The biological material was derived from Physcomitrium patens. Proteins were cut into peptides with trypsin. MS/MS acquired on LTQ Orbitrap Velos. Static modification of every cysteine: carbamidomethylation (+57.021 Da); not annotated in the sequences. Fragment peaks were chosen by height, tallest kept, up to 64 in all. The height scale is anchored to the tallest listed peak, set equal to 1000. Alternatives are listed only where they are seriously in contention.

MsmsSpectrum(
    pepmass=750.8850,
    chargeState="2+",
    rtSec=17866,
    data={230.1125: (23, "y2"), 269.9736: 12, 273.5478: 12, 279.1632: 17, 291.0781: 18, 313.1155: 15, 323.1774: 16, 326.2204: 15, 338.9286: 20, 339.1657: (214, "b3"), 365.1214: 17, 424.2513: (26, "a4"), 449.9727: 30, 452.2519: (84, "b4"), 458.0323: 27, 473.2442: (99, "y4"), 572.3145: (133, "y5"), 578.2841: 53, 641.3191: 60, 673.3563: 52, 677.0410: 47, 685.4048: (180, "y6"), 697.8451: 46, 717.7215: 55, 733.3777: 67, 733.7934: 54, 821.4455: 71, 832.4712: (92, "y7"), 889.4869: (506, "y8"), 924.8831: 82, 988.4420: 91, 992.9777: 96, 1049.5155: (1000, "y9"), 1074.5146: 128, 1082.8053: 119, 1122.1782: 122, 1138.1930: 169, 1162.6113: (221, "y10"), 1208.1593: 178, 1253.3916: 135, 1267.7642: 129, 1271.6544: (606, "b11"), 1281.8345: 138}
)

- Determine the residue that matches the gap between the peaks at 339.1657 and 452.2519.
  gap=113.0862; residue=leucine or isoleucine (L/I); residue mass=113.0841

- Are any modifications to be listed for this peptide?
  Yes, the peptide has cyclisation to pyroglutamate on the N-terminus.

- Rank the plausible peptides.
  [-17.0265]-QVQICGFLVSRPN
Probability correct: 0.99

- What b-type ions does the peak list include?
  b3, b4 and b11.

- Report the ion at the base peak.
  Identity of m/z 1049.5155: y9 - the last 9 residues (CGFLVSRPN), charge 1+.

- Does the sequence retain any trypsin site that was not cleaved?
  There are none.